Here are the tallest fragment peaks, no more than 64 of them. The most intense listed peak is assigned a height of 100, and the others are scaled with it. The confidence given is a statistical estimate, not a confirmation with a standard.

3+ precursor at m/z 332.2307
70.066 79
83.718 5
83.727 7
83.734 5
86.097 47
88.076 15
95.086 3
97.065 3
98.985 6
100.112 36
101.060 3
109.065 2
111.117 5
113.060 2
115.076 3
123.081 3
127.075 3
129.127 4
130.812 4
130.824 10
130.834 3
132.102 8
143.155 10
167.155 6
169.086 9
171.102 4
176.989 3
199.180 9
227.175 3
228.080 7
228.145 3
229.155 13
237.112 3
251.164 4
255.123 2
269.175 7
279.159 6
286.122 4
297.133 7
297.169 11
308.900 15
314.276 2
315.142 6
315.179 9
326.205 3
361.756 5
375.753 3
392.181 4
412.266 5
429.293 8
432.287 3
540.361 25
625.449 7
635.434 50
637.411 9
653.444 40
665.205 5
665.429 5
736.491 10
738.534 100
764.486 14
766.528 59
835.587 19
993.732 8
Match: RALAKLLPL (0.99)
Theoretical neutral mass: 993.6699 Da
Precursor mass error: +0.4 ppm
Backbone bonds with an ion: 6 of 8
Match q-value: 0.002
Taxon: Homo sapiens
Measured neutral mass: 993.670 Da
Annotated peaks: [(132.10, "y1"), (229.16, "y2"), (228.15, "b2"), (412.27, "b4"), (540.36, "b5"), (653.44, "b6"), (766.53, "b7"), (635.43, "b6-H2O"), (625.45, "a6"), (738.53, "a7"), (199.18, "internal LL-CO"), (227.18, "internal LL"), (70.07, "imm P"), (86.10, "imm L/I")]

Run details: Source organism: Homo sapiens. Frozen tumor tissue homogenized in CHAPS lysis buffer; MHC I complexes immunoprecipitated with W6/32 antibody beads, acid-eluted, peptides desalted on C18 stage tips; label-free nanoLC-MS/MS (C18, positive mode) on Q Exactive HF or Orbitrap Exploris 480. Recorded for this sample: material: lung tumor tissue; clinical group: non-small cell lung carcinoma; extract: MHC class I immunoprecipitation (W6/32), eluted peptides. The workflow contained no protease digestion step.